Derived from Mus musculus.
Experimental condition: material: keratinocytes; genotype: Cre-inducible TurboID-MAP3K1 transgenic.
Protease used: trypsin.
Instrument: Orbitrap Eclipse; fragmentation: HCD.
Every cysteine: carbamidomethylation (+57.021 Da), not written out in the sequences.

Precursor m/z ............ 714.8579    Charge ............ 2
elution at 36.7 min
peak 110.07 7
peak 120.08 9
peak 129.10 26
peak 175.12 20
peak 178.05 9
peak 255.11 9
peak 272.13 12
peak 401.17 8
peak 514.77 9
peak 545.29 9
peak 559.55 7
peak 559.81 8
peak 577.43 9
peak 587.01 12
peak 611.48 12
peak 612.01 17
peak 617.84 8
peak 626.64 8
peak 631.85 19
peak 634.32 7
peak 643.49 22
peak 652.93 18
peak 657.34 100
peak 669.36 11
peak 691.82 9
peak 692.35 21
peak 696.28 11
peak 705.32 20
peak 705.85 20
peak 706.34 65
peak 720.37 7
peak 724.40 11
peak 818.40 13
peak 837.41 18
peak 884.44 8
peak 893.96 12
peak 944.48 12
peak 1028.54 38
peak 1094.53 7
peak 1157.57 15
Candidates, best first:
1. N(+0.98)REPLICPLCR | near certain, 99%
Mods: deamidation on N1
Formula: C59H101N19O18S2
Theoretical neutral mass: 1427.7013 Da
Precursor error: -0.1 ppm
Bond coverage: 7 of 10
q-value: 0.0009
Protein: Mitogen-activated protein kinase kinase kinase 1 (Map3k1, P53349)
Species: Mus musculus
Precursor neutral mass: 1427.701 Da
Fragment assignments: y1 (175.12) | y4 (545.29) | y5 (705.32) | y6 (818.40) | y8 (1028.54) | y8++ (514.77) | y9 (1157.57) | y10++ (657.34) | b2 (272.13) | b3 (401.17) | b6 (724.40) | b7 (884.44) | b2-NH3 (255.11) | precursor-H2O++ (705.85) | precursor-NH3++ (706.34)